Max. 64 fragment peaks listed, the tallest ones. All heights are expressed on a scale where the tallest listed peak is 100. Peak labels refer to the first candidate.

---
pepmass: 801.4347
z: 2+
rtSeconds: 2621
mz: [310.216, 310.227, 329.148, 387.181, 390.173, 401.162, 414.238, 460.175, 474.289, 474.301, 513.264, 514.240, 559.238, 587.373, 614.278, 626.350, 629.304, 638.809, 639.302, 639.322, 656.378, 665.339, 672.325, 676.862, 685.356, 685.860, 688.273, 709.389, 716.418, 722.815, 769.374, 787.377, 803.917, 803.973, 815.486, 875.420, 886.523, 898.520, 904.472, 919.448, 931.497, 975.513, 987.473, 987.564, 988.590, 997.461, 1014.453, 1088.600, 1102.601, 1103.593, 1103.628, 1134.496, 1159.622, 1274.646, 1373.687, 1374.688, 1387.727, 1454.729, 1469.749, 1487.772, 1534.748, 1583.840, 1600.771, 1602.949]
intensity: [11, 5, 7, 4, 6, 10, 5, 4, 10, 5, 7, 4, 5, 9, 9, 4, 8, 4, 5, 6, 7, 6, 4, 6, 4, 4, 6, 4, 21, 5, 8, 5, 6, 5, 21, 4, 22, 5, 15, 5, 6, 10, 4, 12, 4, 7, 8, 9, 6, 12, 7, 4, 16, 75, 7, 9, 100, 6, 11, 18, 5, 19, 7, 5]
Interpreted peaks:
- b3-H2O, 310.216
- y4, 474.289
- y5, 587.373
- y12-NH3++, 629.304
- y13-H2O++, 685.356
- y13-NH3++, 685.860
- y6, 716.418
- b8-H2O, 769.374
- b8, 787.377
- y7, 815.486
- y8, 886.523
- y9, 987.564
- y10, 1102.601
- y11, 1159.622
- y12, 1274.646
- y13, 1387.727
Candidate sequences:
#1 LTLN(deam)GDTAVELDVLK | high, 99%
PTMs: deamidation on N4; Formula: C70H120N16O26; Precursor error: -0.7 ppm; Matched intensity: 50%; Backbone bonds with an ion: 10 of 14; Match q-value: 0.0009; Precursor neutral mass: 1600.855 Da

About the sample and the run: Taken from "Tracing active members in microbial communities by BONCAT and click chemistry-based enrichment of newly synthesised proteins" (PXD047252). Organisms in this study: Saccharomyces cerevisiae and Escherichia coli str. K-12 substr. W3110. Conditions of this sample: extract: newly synthesised protein eluate (amino acid-blocked streptavidin beads). Digestion of the proteins employed trypsin. Mass spectrometer: Bruker Daltonics timsTOF series.